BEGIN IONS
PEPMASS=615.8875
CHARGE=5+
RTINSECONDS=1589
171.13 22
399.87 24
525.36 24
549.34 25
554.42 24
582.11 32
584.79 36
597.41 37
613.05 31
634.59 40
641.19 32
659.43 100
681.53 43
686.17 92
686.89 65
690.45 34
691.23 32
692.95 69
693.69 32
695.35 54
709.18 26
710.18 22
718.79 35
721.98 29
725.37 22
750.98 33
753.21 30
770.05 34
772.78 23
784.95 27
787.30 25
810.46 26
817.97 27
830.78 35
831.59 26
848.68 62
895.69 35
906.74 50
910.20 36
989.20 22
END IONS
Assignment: unidentified
Observed mass: 3074.401 Da

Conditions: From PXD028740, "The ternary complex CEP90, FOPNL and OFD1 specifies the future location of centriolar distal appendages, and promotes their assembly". Source organism: Homo sapiens. Digestion: trypsin. Peptides were fragmented with CID and the spectra were recorded on Orbitrap Fusion. Fragments were measured at unit resolution, so match them within 0.5 m/z.